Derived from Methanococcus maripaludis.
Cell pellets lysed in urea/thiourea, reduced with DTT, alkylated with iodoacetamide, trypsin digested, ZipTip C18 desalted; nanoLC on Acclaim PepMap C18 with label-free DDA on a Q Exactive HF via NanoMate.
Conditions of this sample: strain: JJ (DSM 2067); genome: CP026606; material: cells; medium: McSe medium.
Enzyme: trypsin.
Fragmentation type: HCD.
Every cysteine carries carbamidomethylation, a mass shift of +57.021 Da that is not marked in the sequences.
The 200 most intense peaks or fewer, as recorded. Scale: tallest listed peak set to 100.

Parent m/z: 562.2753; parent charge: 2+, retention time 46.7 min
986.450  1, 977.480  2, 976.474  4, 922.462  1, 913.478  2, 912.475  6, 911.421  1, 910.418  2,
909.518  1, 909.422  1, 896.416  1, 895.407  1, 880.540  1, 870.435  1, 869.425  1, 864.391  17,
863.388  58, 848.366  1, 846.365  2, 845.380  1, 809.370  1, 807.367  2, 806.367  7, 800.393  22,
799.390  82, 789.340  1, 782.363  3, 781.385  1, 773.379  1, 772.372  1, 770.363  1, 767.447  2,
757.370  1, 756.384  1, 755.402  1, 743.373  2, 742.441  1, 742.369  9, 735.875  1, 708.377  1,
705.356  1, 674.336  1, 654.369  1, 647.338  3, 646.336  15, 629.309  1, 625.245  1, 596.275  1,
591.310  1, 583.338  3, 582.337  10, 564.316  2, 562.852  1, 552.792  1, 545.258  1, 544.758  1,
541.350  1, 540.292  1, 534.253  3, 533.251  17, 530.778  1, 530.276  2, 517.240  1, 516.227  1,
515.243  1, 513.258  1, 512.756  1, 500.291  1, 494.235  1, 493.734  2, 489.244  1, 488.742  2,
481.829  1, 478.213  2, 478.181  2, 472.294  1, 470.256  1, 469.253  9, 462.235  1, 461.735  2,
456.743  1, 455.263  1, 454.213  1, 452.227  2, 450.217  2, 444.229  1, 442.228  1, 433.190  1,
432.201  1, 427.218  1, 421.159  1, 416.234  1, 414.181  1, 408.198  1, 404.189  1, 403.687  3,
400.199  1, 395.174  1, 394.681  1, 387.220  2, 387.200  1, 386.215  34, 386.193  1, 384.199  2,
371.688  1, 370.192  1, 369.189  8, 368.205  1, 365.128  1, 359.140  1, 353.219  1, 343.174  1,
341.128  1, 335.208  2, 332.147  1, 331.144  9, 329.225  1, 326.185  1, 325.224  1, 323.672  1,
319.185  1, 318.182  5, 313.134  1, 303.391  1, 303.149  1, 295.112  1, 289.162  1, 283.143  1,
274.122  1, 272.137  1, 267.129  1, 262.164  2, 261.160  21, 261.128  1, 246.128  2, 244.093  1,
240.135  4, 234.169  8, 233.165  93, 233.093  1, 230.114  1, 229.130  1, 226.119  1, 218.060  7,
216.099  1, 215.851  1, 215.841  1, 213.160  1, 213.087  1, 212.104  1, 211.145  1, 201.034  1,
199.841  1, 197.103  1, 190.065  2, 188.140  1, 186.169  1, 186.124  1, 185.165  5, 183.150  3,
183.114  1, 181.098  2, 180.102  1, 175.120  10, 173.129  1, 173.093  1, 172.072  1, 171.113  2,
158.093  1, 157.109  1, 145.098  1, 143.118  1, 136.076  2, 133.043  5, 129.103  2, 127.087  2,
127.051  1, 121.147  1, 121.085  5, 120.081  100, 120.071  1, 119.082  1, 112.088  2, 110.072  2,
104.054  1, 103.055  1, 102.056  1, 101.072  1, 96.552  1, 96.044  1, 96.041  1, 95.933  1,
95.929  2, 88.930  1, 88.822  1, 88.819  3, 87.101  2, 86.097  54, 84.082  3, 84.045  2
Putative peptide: FLGCIM(ox)PNR (99%)
Modified residues: oxidation on M6
Formula: C48H78N14O13S2
Calculated monoisotopic mass: 1122.5314 Da
Precursor mass error: +4.1 ppm
Bond coverage: 8 of 8
Protein: H(2)/formate:CoB-CoM heterodisulfide,ferredoxin reductase subunit B2 (hdrB2, Q6LYD8)
Species: Methanococcus maripaludis
Precursor neutral mass: 1122.536 Da
Peptide ends: one end was not made by the enzyme
Peaks accounted for: [(86.097, "imm. L/I"), (87.101, "imm. L/I isotope"), (104.054, "imm. M"), (112.088, "imm. R-NH3"), (120.081, "imm. F"), (121.085, "imm. F isotope"), (133.043, "imm. C(cam)"), (143.118, "internal-LG-CO"), (157.109, "y_1-H2O"), (158.093, "y_1-NH3"), (171.113, "internal-LG"), (175.120, "y_1"), (190.065, "internal-GC-CO"), (212.104, "internal-PN"), (218.060, "internal-GC"), (233.165, "a_2"), (234.169, "a_2 isotope"), (246.128, "internal-CI-CO"), (261.128, "internal-IM(ox)"), (261.160, "b_2"), (262.164, "b_2 isotope"), (267.129, "y_4 2+"), (272.137, "y_2-NH3"), (274.122, "internal-CI"), (289.162, "y_2"), (318.182, "b_3"), (319.185, "b_3 isotope"), (323.672, "y_5 2+"), (331.144, "internal-LGC"), (332.147, "internal-LGC isotope"), (359.140, "internal-M(ox)PN"), (368.205, "y_3-H2O"), (369.189, "y_3-NH3"), (370.192, "y_3-NH3 isotope"), (371.688, "y_6-CH4SO 2+"), (386.215, "y_3"), (387.220, "y_3 isotope"), (395.174, "y_6-NH3 2+"), (400.199, "y_7-CH4SO 2+"), (403.687, "y_6 2+"), (404.189, "y_6 2+ isotope"), (421.159, "internal-CIM(ox)"), (432.201, "y_7 2+"), (444.229, "internal-LGCI"), (450.217, "a_4"), (456.743, "y_8-CH4SO 2+"), (469.253, "y_4-CH4SO"), (470.256, "y_4-CH4SO isotope"), (478.181, "internal-GCIM(ox)"), (478.213, "b_4"), (488.742, "y_8 2+"), (489.244, "y_8 2+ isotope"), (515.243, "y_4-H2O"), (516.227, "y_4-NH3"), (530.276, "precursor-CH4SO 2+"), (530.778, "precursor-CH4SO 2+ isotope"), (533.251, "y_4"), (534.253, "y_4 isotope"), (582.337, "y_5-CH4SO"), (583.338, "y_5-CH4SO isotope"), (629.309, "y_5-NH3"), (646.336, "y_5"), (647.338, "y_5 isotope"), (674.336, "b_6-CH4SO"), (742.369, "y_6-CH4SO"), (743.373, "y_6-CH4SO isotope"), (789.340, "y_6-NH3"), (799.390, "y_7-CH4SO"), (800.393, "y_7-CH4SO isotope"), (806.367, "y_6"), (807.367, "y_6 isotope"), (846.365, "y_7-NH3"), (863.388, "y_7"), (864.391, "y_7 isotope"), (912.475, "y_8-CH4SO"), (913.478, "y_8-CH4SO isotope"), (976.474, "y_8"), (977.480, "y_8 isotope")]